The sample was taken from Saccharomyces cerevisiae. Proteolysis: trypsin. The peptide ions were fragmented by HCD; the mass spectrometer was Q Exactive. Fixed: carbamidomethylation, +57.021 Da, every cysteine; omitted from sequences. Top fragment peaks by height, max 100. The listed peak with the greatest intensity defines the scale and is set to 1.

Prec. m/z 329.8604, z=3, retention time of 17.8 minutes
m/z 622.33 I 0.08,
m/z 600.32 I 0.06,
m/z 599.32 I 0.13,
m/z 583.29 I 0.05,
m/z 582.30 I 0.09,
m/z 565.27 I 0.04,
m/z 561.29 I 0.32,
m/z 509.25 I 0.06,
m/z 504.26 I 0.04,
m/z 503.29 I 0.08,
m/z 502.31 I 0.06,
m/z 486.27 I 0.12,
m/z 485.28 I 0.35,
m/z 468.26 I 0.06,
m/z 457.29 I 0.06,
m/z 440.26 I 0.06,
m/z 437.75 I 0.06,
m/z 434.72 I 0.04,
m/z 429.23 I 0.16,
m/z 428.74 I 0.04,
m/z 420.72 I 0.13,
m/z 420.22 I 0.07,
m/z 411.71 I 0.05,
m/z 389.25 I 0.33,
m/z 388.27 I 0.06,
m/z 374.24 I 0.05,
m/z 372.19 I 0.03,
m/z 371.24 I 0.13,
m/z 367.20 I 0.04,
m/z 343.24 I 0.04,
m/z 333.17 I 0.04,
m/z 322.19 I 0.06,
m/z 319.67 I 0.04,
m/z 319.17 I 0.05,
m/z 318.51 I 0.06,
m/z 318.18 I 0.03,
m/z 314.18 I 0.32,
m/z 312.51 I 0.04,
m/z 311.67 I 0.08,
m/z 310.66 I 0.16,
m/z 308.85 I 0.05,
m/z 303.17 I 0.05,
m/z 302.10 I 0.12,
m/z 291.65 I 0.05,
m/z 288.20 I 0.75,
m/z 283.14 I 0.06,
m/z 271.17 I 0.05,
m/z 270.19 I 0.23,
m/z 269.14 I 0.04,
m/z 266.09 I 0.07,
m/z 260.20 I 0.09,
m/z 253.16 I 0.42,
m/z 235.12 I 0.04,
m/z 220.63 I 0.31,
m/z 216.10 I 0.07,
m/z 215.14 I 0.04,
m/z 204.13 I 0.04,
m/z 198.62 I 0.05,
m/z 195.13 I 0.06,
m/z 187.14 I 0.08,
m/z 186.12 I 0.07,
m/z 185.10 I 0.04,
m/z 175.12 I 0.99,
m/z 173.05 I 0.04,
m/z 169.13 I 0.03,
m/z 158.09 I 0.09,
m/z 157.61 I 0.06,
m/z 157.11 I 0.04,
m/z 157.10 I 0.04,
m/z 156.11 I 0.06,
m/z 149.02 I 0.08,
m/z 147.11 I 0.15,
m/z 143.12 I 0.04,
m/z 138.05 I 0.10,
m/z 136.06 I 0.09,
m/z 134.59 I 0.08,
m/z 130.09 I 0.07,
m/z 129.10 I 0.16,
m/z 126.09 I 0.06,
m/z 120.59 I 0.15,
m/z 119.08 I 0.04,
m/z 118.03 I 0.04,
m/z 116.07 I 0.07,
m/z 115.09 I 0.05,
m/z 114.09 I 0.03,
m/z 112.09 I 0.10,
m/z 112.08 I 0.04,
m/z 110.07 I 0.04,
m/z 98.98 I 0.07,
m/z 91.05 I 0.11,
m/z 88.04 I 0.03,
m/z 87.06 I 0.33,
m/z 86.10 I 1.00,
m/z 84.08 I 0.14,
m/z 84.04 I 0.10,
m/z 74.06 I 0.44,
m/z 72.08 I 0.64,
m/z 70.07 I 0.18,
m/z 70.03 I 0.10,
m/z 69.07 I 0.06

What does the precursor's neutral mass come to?
First m/z − 1.00728, then × 3: 986.559 Da.

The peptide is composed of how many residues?
Number of residues: 8.

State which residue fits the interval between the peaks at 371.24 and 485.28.
It works out to 114.04, which fits asparagine (N) (residue mass 114.04).

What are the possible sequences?
1. LRTNNTIR, 0.99

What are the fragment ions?
86.10 -> imm(L/I), 175.12 -> y1, 288.20 -> y2, 74.06 -> imm(T), 253.16 -> b2-NH3, 485.28 -> b4, 389.25 -> y3, 87.06 -> imm(N), 270.19 -> b2, 429.23 -> y7-NH3 2+, 599.32 -> b5, 371.24 -> b3, 112.09 -> imm(R-NH3), 158.09 -> y1-NH3, 582.30 -> b5-NH3, 187.14 -> internal TI-CO, 503.29 -> y4, 216.10 -> internal TN, 186.12 -> b3 2+, 195.13 -> y3 2+, 457.29 -> a4, 468.26 -> b4-NH3, 437.75 -> y7 2+, 271.17 -> y2-NH3, 291.65 -> b5-NH3 2+, 343.24 -> a3, 215.14 -> internal TI, 428.74 -> y7-H2O 2+, 157.11 -> y1-H2O, 372.19 -> internal RTN

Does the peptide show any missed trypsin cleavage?
The missed-cleavage count is 1, with no cut after R2.

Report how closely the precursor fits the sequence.
Calculation gives m/z 329.8613, hence an error of -2.8 ppm.

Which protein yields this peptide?
Large ribosomal subunit protein eL39 (RPL39, P04650), residues 29 to 36.